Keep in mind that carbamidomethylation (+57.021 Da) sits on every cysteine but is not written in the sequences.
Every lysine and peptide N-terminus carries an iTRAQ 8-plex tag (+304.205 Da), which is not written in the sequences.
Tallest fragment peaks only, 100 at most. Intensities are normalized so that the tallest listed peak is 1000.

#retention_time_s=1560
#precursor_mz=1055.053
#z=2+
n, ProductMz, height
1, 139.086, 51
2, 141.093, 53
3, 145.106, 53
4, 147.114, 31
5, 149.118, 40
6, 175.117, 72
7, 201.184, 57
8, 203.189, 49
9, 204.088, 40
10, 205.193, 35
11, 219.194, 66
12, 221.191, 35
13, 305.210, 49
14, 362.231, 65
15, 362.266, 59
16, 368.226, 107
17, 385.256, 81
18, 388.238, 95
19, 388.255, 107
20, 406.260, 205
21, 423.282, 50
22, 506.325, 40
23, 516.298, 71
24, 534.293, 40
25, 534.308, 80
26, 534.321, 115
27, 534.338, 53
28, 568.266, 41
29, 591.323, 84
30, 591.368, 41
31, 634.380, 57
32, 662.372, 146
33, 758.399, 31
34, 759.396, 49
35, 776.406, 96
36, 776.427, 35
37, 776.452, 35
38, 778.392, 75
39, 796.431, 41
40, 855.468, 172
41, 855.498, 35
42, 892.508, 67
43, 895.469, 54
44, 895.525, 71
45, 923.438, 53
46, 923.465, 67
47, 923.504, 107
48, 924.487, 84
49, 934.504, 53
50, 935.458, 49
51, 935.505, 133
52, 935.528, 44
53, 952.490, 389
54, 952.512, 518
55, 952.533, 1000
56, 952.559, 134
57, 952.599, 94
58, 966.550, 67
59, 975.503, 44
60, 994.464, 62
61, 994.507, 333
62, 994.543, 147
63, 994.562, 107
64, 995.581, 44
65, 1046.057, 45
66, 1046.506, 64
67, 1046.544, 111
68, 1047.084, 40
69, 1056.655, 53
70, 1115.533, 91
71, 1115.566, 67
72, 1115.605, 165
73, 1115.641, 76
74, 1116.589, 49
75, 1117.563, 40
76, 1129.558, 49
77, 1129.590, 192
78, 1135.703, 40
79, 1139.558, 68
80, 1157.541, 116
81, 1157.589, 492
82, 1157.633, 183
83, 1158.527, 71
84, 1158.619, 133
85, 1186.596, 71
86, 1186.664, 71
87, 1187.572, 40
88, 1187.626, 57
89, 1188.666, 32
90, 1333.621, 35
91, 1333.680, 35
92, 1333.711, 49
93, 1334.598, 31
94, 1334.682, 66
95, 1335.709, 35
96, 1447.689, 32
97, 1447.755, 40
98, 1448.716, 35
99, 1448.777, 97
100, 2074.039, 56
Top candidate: TQGANFAYPPGSTQPIR
Probability: 99%
Elemental formula: C87[13C]7H145N26[15N]O28; Theoretical neutral mass: 2108.0958 Da; Explained intensity: 35%; Cleavages seen: 10 of 16; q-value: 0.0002; From protein: Heparan sulfate proteoglycan 2 (HSPG2, A0ABI8AJX6); Location: 2356-2372; Species: Felis catus; Observed mass: 2108.091 Da; Stretches of unproven order: G3-A4, P10-Q14, P15-I16
What each peak is: y1 = 175.12 | y3-NH3 = 368.23 | y3 = 385.26 | b1 = 406.26 | a2 = 506.33 | b2-H2O = 516.30 | b2 = 534.32 | a4 = 634.38 | b4 = 662.37 | b5-H2O = 758.40 | b5-NH3 = 759.40 | b5 = 776.43 | y8 = 855.47 | b6 = 923.50 | y9-H2O = 934.50 | y9-NH3 = 935.51 | y9 = 952.51 | b7 = 994.54 | precursor-H2O(2+) = 1046.06 | precursor-NH3(2+) = 1046.54 | y10 = 1115.57 | a8 = 1129.59 | b8-H2O = 1139.56 | b8 = 1157.59 | y12 = 1333.68 | b10-NH3 = 1334.68 | y13 = 1447.76

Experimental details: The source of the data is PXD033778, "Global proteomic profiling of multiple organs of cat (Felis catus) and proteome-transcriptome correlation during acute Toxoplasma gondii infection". Species: Felis catus. The sample: time: 7 days post-infection. The digestion used trypsin. Acquisition instrument: TripleTOF 5600.